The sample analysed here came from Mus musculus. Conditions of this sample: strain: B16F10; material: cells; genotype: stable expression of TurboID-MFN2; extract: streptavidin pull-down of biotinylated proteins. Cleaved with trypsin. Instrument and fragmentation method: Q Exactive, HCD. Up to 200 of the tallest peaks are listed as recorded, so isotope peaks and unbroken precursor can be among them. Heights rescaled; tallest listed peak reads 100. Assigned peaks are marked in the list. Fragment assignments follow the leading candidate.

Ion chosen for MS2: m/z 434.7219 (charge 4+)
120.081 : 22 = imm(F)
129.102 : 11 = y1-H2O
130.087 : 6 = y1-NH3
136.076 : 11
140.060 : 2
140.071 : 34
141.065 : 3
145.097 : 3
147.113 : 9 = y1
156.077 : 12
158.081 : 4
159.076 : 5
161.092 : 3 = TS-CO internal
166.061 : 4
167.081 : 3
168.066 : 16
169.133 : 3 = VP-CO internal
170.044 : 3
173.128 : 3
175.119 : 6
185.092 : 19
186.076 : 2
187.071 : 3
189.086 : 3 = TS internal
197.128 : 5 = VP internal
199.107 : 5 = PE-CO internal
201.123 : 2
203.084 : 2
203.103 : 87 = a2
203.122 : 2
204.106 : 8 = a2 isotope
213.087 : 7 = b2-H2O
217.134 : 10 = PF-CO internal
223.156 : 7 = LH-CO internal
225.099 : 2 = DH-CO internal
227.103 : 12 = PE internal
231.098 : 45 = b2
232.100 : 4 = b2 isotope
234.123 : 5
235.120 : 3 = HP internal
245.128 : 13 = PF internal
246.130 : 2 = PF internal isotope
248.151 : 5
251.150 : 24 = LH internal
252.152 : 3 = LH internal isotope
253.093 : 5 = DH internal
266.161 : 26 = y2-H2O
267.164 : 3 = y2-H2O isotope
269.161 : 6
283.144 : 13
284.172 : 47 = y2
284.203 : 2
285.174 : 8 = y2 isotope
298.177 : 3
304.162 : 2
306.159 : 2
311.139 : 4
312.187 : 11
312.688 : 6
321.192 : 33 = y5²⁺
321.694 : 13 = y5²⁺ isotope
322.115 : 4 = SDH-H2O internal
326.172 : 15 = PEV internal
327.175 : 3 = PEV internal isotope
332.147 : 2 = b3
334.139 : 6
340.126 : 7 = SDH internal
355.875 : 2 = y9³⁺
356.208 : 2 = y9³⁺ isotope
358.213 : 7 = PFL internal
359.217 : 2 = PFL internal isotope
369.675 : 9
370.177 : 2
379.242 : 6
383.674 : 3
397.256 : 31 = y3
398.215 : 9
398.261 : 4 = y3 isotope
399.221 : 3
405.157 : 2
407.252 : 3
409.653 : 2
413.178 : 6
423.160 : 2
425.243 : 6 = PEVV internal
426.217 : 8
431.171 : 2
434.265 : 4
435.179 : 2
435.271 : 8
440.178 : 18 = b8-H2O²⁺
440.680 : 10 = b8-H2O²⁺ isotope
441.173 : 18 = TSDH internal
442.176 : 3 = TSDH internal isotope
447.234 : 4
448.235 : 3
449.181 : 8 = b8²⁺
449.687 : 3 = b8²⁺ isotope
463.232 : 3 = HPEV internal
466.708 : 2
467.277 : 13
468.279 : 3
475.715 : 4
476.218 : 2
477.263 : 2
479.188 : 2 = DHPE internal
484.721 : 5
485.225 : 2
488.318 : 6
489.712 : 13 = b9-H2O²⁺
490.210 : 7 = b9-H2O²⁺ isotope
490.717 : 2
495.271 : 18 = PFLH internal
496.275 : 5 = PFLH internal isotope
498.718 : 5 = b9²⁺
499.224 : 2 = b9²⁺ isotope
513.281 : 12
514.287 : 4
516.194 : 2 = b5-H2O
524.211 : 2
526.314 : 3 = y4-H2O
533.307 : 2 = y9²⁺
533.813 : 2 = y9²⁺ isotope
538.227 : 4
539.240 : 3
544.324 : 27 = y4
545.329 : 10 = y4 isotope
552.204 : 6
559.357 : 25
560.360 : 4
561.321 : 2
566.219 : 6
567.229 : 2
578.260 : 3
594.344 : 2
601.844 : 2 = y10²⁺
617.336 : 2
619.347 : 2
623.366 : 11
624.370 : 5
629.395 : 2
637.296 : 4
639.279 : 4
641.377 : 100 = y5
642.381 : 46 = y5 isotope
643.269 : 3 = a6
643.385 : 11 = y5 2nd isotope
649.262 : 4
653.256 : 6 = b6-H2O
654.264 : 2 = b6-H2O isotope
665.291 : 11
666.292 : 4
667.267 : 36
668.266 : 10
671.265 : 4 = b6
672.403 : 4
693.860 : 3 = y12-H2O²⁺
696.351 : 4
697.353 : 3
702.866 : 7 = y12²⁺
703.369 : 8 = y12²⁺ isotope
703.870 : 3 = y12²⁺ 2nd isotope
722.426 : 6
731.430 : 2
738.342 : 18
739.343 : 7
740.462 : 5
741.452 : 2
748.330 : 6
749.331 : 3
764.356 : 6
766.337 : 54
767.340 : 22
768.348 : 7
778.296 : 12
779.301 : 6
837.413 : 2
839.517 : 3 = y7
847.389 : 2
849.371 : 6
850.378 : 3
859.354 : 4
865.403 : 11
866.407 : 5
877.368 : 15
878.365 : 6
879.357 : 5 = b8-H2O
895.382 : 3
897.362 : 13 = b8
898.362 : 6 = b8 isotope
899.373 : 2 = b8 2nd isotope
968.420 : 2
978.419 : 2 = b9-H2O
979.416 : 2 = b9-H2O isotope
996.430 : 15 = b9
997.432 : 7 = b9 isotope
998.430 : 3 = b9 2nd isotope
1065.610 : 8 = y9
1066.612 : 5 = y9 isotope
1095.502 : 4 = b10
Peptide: TETSDHPEVVPFLHK (99%)
Molecular formula: C78H118N20O25
Monoisotopic mass: 1734.8577 Da
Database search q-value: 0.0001
Precursor neutral mass: 1734.858 Da
Residues whose order the peaks leave open: T1-E2, S4-D5, P7-E8